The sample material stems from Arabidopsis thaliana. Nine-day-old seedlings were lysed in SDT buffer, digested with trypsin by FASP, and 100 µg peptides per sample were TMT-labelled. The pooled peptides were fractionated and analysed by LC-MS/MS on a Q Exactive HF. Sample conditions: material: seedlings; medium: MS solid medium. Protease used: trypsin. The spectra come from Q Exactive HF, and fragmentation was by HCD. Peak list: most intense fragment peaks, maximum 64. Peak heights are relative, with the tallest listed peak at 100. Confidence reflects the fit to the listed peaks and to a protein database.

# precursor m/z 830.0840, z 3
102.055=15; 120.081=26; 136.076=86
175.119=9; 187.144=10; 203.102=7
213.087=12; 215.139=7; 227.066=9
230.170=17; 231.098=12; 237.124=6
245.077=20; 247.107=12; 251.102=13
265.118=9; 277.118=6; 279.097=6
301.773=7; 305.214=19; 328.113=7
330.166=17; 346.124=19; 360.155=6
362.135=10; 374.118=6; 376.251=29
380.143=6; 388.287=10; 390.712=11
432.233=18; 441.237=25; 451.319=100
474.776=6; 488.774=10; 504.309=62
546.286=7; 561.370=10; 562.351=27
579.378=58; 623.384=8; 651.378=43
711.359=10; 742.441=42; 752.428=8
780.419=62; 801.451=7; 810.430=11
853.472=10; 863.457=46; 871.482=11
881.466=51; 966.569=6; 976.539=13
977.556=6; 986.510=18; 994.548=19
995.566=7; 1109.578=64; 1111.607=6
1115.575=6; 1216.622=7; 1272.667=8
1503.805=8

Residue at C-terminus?
The residue is lysine (K).

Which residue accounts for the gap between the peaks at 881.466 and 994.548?
A residue mass of 113.084, that of leucine or isoleucine (L/I), matches the observed gap of 113.082.

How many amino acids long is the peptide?
A total of 15 residues.

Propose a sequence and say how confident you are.
(tmtpro)-AQFETIDYTEDEYQK(tmtpro), 99%

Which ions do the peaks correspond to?
451.32 → y1
579.38 → y2
742.44 → y3
871.48 → y4
986.51 → y5
376.25 → b1
504.31 → b2
651.38 → b3
780.42 → b4
881.47 → b5
994.55 → b6
1109.58 → b7
561.37 → y2-18
562.35 → y2-17
853.47 → y4-18
863.46 → b5-18
976.54 → b6-18
623.38 → a3
752.43 → a4
187.14 → int(TI-28)
203.10 → int(ET-28)
213.09 → int(ET-18)
215.14 → int(TI)
227.07 → int(ED-18)
231.10 → int(ET)
237.12 → int(YT-28)
245.08 → int(ED)
247.11 → int(YT-18)
251.10 → int(DY-28)
265.12 → int(YT)
277.12 → int(FE)
279.10 → int(DY)
328.11 → int(TED-18)
330.17 → int(TID)
346.12 → int(TED)
362.14 → int(DYT-18)
374.12 → int(EDE)
380.14 → int(DYT)
102.06 → imm. E
120.08 → imm. F
136.08 → imm. Y
305.21 → tag ion

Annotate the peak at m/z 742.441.
The ion y3 accounts for m/z 742.441: the last 3 residues (YQK), charge 1+.

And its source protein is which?
4-hydroxy-3-methylbut-2-en-1-yl diphosphate synthase (ferredoxin), chloroplastic (ISPG, F4K0E8), residues 196 to 210 (not unique: other genes encoding it, 2).